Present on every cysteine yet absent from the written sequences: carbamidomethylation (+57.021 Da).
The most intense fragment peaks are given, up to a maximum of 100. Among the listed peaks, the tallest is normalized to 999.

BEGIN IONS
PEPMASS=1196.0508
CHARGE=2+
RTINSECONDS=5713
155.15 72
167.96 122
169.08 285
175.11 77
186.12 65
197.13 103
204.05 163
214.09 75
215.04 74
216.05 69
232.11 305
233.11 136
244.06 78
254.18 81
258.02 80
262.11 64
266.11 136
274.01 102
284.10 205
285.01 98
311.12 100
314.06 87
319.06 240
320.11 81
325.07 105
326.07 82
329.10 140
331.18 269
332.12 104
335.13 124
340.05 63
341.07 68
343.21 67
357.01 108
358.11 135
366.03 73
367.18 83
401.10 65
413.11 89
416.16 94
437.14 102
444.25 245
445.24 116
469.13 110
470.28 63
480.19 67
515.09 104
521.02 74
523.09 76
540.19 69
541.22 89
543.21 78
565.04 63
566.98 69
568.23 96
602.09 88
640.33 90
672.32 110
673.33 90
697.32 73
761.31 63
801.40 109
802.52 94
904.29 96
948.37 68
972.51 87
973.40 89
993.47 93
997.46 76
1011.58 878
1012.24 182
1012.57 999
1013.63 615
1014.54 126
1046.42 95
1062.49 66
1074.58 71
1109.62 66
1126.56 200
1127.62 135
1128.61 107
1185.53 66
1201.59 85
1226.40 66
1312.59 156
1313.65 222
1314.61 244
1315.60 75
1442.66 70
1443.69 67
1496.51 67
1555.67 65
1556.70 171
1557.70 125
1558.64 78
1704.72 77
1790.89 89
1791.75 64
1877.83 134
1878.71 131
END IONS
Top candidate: [Carbamyl]-DCPVSSFNEWDPLEEVIVGR - medium
Labelled peaks: 175.11: y1; 214.09: y2-18; 232.11: y2; 314.06: y3-17; 319.06: b2; 331.18: y3; 416.16: b3; 444.25: y4; 515.09: b4; 543.21: y5; 602.09: b5; 672.32: y6; 801.40: y7; 993.47: y9-18; 1011.58: y9; 1062.49: b9-17; 1109.62: y10-17; 1126.56: y10; 1127.62: y10+i; 1312.59: y11; 1555.67: y13

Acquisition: The digesting enzyme was trypsin. The data were collected using HCD fragmentation. Fragments were measured at unit resolution, so match them within 0.5 m/z.